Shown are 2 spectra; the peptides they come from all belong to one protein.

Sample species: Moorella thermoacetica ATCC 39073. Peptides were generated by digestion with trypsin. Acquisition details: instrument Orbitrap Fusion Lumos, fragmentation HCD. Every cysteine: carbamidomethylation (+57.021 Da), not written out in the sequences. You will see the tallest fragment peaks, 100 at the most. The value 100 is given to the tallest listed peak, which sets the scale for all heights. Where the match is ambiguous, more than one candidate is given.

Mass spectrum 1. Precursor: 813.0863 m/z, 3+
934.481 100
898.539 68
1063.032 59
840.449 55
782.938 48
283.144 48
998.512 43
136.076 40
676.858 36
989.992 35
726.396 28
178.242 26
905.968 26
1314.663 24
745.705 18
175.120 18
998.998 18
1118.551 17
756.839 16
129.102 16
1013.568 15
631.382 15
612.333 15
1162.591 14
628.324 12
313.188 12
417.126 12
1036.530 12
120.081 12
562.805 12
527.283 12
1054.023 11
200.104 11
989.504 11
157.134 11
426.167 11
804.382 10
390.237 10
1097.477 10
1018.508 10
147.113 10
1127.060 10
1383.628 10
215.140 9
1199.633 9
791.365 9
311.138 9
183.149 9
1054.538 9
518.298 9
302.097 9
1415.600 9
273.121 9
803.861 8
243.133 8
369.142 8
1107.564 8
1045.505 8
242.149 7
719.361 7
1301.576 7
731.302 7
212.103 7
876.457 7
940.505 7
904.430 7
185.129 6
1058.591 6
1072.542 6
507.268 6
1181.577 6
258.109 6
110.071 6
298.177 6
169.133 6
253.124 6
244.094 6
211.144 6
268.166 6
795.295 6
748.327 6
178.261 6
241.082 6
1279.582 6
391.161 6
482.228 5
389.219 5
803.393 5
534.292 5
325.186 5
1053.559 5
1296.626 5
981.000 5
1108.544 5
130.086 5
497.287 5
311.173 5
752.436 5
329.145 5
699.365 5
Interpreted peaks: {"175.120": "y_1 +R", "628.324": "y_5", "1053.559": "y_9", "527.283": "y_9^2", "562.805": "y_10^2 +A", "612.333": "y_11^2 +V", "676.858": "y_12^2 +E", "726.396": "y_13^2 +V", "782.938": "y_14^2 +L", "840.449": "y_15^2 +D", "905.968": "y_16^2 +M", "934.481": "y_17^2 +G", "998.512": "y_18^2 +Q", "1063.032": "y_19^2 +E", "1127.060": "y_20^2 +Q", "1162.591": "y_21^2 +A", "185.129": "b_2 +IA", "313.188": "b_3 +Q", "1036.530": "y_9-17", "1107.564": "y_10-17", "989.504": "y_18-18^2", "989.992": "y_18-17^2", "1054.023": "y_19-18^2", "1118.551": "y_20-17^2", "1296.626": "b_12-17", "157.134": "a_2", "200.104": "AQ internal", "258.109": "QE internal", "268.166": "VAP internal", "311.138": "AQE-18 internal", "329.145": "AQE internal"}
Possible sequences:
1) IAQEQGMDLVEVAPTARPPVCR: near certain, 99%

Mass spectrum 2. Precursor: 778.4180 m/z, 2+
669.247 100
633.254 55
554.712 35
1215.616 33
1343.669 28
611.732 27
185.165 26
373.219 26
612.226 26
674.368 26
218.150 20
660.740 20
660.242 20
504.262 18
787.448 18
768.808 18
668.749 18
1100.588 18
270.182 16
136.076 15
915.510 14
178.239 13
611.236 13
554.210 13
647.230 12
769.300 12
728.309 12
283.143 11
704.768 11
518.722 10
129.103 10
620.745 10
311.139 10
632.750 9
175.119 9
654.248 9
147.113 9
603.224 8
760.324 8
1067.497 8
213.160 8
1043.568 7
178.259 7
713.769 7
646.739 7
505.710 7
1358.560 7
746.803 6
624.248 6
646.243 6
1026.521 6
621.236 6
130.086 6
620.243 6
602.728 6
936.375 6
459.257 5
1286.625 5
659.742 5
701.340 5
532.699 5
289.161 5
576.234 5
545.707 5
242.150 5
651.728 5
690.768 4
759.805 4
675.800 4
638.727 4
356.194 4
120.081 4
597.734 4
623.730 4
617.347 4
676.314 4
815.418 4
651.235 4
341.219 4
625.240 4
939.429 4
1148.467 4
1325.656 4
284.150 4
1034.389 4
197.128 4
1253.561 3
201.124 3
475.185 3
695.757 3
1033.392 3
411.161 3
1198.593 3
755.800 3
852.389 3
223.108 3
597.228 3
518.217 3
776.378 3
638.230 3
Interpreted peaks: {"175.119": "y_1 +R", "373.219": "y_3 +PT", "504.262": "y_4 +M", "617.347": "y_5 +I", "674.368": "y_6 +G", "787.448": "y_7 +L", "915.510": "y_8 +Q", "1043.568": "y_9 +Q", "1100.588": "y_10 +G", "1215.616": "y_11 +D", "1343.669": "y_13 +GA", "213.160": "b_2 +LV", "270.182": "b_3 +G", "341.219": "b_4 +A", "356.194": "y_3-17", "1198.593": "y_11-17", "1325.656": "y_13-18", "185.165": "a_2"}
Possible sequences:
1) LVGADGQQLGIMPTR: near certain, 99%

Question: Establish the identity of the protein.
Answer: Translation initiation factor IF-3 (infC, Q2RHN0).

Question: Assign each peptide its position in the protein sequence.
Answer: LVGADGQQLGIMPTR (3-17), IAQEQGMDLVEVAPTARPPVCR (22-43).

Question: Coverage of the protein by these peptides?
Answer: 24% coverage, from 37 of 154 residues.